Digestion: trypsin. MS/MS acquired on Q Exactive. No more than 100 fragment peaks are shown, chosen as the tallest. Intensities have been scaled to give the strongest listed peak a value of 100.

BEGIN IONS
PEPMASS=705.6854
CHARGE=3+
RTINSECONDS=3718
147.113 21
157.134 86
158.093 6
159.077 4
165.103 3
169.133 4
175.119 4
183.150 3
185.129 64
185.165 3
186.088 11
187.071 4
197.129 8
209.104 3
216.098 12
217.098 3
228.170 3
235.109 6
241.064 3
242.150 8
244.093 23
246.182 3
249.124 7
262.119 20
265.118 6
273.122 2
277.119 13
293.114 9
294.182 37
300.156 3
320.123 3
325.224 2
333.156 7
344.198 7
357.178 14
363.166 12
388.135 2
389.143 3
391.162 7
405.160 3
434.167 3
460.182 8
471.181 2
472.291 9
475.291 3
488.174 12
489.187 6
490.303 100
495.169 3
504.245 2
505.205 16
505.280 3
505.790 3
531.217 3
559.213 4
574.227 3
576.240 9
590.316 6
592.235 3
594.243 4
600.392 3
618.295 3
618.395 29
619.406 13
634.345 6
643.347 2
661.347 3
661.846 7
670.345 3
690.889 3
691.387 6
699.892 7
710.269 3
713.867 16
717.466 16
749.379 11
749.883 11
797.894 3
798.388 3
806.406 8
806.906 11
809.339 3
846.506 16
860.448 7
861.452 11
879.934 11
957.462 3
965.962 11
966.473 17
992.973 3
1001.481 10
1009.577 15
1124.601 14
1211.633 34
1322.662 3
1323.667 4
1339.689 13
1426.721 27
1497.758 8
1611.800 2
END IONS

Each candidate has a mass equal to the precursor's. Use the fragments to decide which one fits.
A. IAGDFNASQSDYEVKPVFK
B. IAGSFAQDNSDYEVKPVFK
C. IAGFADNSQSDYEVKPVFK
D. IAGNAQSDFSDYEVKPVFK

IAGDFNASQSDYEVKPVFK, listed as A. Ion types: b and y; matched: 26 for A, 15 for B, 19 for C and 15 for D.

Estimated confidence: 99%
Assigned peaks: 147.11 [y1]; 294.18 [y2]; 197.13 [y3^2]; 490.30 [y4]; 618.40 [y5]; 717.47 [y6]; 846.51 [y7]; 1009.58 [y8]; 1124.60 [y9]; 1211.63 [y10]; 1339.69 [y11]; 670.35 [y11^2]; 1426.72 [y12]; 713.87 [y12^2]; 1497.76 [y13]; 749.38 [y13^2]; 1611.80 [y14]; 806.41 [y14^2]; 879.93 [y15^2]; 965.96 [y17^2]; 1001.48 [y18^2]; 185.13 [b2]; 242.15 [b3]; 357.18 [b4]; 504.25 [b5]; 618.30 [b6]; 472.29 [y4-H2O]; 1322.66 [y11-NH3]; 661.35 [y11-H2O^2]; 797.89 [y14-NH3^2]; 992.97 [y18-NH3^2]; 157.13 [a2]; 158.09 [int. NA-CO]; 159.08 [int. AS]; 186.09 [int. NA]; 216.10 [int. SQ]; 228.17 [int. VK]; 244.09 [int. AGD]; 262.12 [int. FN]; 265.12 [int. YE-CO]; 293.11 [int. YE]; 320.12 [int. GDF]; 325.22 [int. VKP]; 333.16 [int. FNA]; 344.20 [int. PVF]; 391.16 [int. AGDF]; 434.17 [int. GDFN]; 495.17 [int. SDYE]; 749.88 [y13^2 M+1]; 806.91 [y14^2 M+1]; 1323.67 [y11-NH3 M+1]